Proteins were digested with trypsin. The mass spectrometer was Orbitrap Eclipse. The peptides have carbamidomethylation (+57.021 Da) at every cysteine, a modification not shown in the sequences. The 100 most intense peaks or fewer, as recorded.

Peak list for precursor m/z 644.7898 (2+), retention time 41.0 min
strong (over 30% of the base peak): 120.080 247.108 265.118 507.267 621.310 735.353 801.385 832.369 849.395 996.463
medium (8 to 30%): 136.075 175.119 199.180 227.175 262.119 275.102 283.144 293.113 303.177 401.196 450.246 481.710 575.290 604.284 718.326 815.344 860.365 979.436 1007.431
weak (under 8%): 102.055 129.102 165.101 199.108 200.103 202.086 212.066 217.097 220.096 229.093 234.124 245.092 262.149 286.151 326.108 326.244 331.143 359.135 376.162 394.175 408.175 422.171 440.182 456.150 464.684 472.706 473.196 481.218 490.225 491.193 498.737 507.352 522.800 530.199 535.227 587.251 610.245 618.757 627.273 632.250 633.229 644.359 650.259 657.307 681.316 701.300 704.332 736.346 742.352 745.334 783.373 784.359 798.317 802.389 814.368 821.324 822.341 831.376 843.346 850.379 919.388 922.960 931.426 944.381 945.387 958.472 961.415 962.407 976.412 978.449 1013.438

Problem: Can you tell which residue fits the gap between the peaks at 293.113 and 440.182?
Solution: The observed gap, 147.069, agrees with the residue mass of phenylalanine (F), 147.068.

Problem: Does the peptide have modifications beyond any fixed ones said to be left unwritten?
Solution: No modification to report.

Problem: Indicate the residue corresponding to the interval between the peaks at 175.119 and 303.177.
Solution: The spacing comes out at 128.058. That corresponds to glutamine (Q), residue mass 128.059.

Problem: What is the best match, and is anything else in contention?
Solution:
- EYFNNNGFQR, very strong, 99%

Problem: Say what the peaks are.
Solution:
175.119: y1
303.177: y2
450.246: y3
507.267: y4
621.310: y5
735.353: y6
849.395: y7
996.463: y8
498.737: y8(2+)
293.113: b2
440.182: b3
286.151: y2-17
604.284: y5-17
718.326: y6-17
832.369: y7-17
979.436: y8-17
490.225: y8-17(2+)
275.102: b2-18
422.171: b3-18
650.259: b5-18
821.324: b7-18
102.055: a1
265.118: a2
229.093: internal-NN
234.124: internal-FN-28
262.119: internal-FN
376.162: internal-FNN
120.080: imm. F
136.075: imm. Y

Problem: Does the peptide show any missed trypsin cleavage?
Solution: Zero.